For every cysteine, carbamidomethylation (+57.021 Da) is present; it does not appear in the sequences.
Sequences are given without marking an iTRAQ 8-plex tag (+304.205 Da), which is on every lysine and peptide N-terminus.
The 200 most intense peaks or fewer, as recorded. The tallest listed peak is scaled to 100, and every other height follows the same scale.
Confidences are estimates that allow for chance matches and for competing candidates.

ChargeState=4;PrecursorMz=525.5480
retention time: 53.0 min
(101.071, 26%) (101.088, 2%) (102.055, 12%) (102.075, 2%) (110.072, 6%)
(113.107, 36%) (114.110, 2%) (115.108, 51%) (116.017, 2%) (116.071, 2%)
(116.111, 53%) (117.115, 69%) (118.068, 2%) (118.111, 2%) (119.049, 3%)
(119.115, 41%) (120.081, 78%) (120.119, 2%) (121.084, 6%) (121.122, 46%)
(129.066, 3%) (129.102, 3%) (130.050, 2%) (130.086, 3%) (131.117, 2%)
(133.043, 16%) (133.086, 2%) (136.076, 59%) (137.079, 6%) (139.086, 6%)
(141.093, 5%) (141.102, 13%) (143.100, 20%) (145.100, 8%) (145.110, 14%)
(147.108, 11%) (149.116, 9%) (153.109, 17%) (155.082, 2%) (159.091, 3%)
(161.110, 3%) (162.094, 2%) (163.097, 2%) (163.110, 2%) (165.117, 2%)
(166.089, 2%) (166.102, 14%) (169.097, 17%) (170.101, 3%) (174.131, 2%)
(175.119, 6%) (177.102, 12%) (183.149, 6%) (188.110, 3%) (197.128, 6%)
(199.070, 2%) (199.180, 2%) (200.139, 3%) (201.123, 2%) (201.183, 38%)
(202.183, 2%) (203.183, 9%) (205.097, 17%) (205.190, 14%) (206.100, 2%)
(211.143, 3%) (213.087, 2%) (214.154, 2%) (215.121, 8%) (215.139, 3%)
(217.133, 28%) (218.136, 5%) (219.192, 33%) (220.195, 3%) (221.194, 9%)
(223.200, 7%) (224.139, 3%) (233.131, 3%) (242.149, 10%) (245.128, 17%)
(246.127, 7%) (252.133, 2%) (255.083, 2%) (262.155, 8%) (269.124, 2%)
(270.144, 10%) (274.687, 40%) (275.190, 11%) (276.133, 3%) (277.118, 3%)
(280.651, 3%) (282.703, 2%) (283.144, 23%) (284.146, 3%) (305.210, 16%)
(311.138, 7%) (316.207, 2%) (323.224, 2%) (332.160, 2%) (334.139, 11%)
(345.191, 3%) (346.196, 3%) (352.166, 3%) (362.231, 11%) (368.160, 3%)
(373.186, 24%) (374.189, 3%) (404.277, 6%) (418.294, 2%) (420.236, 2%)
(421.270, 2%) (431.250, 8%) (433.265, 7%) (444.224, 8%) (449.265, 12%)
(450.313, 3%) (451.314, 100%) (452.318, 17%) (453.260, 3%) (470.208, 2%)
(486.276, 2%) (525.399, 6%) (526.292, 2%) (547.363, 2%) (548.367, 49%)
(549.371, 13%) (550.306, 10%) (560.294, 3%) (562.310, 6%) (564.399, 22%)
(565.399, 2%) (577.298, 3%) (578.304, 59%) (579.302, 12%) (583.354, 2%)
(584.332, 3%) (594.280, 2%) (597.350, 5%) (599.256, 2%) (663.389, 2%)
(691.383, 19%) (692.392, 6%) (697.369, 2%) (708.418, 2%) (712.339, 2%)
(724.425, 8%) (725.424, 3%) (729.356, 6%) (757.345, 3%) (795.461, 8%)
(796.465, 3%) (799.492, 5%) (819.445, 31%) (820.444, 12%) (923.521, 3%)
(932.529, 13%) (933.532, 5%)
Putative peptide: GSELQLPFQACLK (99%)
Modified residues: only the fixed ones; Elemental formula: C80[13C]14H155N23[15N]2O26S; Calculated mass: 2098.1706 Da; Mass error: -3.7 ppm; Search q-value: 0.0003
Fragment assignments:
101.07,imm. Q
102.06,imm. E
102.08,imm. Q iso1
113.11,reporter
114.11,reporter
115.11,reporter
116.11,reporter
117.12,reporter
118.11,reporter
119.12,reporter
120.12,reporter
121.12,reporter
133.04,imm. C(cam)
282.70,y_2++
305.21,cleaved tag
362.23,b_1
373.19,int PFQ
374.19,int PFQ iso1
421.27,a_2
431.25,b_2-H2O
444.22,int PFQA
449.27,b_2
451.31,y_1
452.32,y_1 iso1
550.31,a_3
560.29,b_3-H2O
564.40,y_2
565.40,y_2 iso1
578.30,b_3
663.39,a_4
691.38,b_4
692.39,b_4 iso1
724.43,y_3
725.42,y_3 iso1
795.46,y_4
796.47,y_4 iso1
819.45,b_5
820.44,b_5 iso1
923.52,y_5
932.53,b_6
933.53,b_6 iso1

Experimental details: Protein cleavage by trypsin. Data acquired on Q Exactive.